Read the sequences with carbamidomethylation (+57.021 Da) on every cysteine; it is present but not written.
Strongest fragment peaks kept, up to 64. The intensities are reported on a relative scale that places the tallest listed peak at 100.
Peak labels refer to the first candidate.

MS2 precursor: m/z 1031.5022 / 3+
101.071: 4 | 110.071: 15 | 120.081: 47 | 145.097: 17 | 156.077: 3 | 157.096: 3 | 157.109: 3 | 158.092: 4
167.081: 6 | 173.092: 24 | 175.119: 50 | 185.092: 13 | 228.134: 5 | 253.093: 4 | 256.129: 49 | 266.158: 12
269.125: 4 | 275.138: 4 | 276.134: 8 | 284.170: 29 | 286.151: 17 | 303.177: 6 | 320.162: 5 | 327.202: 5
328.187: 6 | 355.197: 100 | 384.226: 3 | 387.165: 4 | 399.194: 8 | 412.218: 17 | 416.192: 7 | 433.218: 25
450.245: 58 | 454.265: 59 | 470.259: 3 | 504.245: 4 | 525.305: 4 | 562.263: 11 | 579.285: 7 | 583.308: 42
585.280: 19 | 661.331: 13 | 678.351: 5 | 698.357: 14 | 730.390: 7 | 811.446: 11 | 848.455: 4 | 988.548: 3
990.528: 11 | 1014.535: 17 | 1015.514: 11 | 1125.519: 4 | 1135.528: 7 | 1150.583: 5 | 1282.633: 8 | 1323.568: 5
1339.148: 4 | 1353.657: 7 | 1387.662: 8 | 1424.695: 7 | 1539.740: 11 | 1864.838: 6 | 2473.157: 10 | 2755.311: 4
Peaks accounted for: y2 at 284.170, y3 at 399.194, y4 at 585.280, y5 at 698.357, y6 at 811.446, y10 at 1282.633, y11 at 1353.657, y12 at 1424.695, y13 at 1539.740, b2 at 173.092, b3 at 320.162, b5 at 504.245, y2-H2O at 266.158, y9-NH3 at 1150.583, y21-NH3 at 2473.157, y24-H2O at 2755.311, b24-NH3^2 at 1339.148, a2 at 145.097, internal PSVQ at 412.218, internal QEVI at 470.259, internal PSVQI at 525.305, Q immonium at 101.071, H immonium at 110.071, F immonium at 120.081
Suggested sequence: TAFPSVQINTEEHVDAADQEVILWDHK (prob. 0.90)
Elemental formula: C137H206N36O46; Mass error: -1.3 ppm; Measured neutral mass: 3091.485 Da; Residues the ladder does not order: T1-A2, P4-S5, V6-V14, D18-V21, H26-K27

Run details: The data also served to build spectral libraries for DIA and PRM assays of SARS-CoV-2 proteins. Protease used: trypsin. Run on Orbitrap Fusion Lumos.